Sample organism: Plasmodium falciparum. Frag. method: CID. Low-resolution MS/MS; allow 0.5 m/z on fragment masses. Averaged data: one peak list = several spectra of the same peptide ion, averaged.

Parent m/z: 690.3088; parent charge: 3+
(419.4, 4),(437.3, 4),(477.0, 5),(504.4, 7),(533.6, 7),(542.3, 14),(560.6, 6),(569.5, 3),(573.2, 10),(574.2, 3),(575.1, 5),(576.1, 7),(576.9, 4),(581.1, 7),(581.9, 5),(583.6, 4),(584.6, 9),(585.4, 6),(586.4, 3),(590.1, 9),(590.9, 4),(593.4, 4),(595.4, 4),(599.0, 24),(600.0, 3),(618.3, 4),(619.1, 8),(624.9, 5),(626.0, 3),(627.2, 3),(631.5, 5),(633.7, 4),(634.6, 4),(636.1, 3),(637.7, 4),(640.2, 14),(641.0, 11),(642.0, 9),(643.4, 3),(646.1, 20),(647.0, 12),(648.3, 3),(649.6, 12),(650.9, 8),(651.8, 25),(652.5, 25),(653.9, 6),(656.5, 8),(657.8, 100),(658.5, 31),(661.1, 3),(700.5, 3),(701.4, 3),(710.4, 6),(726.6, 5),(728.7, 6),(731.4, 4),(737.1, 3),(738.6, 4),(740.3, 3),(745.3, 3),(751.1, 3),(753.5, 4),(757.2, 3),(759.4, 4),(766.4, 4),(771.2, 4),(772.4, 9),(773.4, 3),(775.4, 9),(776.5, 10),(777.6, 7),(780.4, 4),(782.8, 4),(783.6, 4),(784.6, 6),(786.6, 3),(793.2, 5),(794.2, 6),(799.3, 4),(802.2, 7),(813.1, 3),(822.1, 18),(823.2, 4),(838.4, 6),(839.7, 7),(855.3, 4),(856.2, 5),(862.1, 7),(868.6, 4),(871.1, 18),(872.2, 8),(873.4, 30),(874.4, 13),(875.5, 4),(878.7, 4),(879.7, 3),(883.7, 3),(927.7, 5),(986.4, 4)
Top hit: NTIHEDKNMITTNS[Phospho]NTR - possible; or NTIHEDKNMITTNSNT[Phospho]R - unlikely; or NTIHEDKNMITT[Phospho]NSNTR - unlikely
Too few site-determining ions to place the modification firmly.
Peak labels (top candidate):
| m/z | ion |
|---|---|
| 542.3 | b9^2+ |
| 573.2 | y5-98 |
| 574.2 | y5-98 M+1 |
| 599.0 | b10^2+ |
| 649.6 | b11^2+ |
| 652.5 | y16^3+ |
| 657.8 | precursor-98^3+ |
| 710.4 | b6 |
| 772.4 | y6 |
| 773.4 | y6 M+1 |
| 775.4 | y7-98 |
| 822.1 | y14-98^2+ |
| 838.4 | b7 |
| 871.1 | y14^2+ |
| 873.4 | y7 |
| 874.4 | y7 M+1 |
| 986.4 | y8 |